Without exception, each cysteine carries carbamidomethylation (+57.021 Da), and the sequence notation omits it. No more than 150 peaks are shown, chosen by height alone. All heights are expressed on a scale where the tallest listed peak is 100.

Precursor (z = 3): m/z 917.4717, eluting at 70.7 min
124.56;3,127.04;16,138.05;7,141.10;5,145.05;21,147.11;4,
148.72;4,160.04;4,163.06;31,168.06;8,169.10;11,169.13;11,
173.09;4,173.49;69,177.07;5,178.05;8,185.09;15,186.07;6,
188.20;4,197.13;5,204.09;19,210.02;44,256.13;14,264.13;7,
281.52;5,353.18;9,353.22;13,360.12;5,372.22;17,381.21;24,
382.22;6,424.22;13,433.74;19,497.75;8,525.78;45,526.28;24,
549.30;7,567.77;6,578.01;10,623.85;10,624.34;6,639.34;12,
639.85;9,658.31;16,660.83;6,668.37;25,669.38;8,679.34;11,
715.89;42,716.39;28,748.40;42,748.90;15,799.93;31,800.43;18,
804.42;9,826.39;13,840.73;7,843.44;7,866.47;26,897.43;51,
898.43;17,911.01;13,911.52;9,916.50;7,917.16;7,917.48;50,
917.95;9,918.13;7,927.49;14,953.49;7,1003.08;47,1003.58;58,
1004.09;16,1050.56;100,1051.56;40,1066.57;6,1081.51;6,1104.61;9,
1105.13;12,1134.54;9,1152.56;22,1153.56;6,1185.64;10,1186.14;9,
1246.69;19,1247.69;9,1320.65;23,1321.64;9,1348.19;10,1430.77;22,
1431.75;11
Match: AAEEKEPAAPASPAPSPVPSPTPAQPQK (firm, 99%)
PTMs: none
Monoisotopic mass: 2749.3923 Da
Bond coverage: 13 of 27
Protein: MAP7 domain-containing protein 1 (Map7d1, A2AJI0)
Position in protein: 533-560
Measured neutral mass: 2749.393 Da
Residues the ladder does not order: A1-E6, P7-A8, P13-A14, P15-S16, P17-V18, P19-S20, P21-T22, P23-Q25, P26-Q27
What each peak is:
141.10	int. PA-CO
147.11	y1+
169.10	int. PA
169.13	int. PV-CO
185.09	int. SP
197.13	int. PV
256.13	b5-H2O++
372.22	y3+
381.21	int. PSPV
382.22	int. PSPV M+1
424.22	int. PASPA
433.74	y8++
497.75	b10++
525.78	y10++
526.28	y10++ M+1
549.30	int. PAPSPV
567.77	b12-H2O++
623.85	y12++
658.31	b6+
660.83	b14++
668.37	y6+
669.38	y6+ M+1
715.89	y14++
716.39	y14++ M+1
799.93	y16++
800.43	y16++ M+1
826.39	b8+
843.44	y17++
866.47	y8+
897.43	b9+
898.43	b9+ M+1
917.48	precursor+++
927.49	y19++
1050.56	y10+
1051.56	y10+ M+1
1134.54	b12-H2O+
1152.56	b12+
1153.56	b12+ M+1
1246.69	y12+
1247.69	y12+ M+1
1320.65	b14+
1321.64	b14+ M+1
1430.77	y14+

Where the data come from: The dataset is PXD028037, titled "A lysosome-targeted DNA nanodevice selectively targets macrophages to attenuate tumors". Derived from Mus musculus. Digestion enzyme: trypsin. Acquisition: HCD on Orbitrap Fusion Lumos.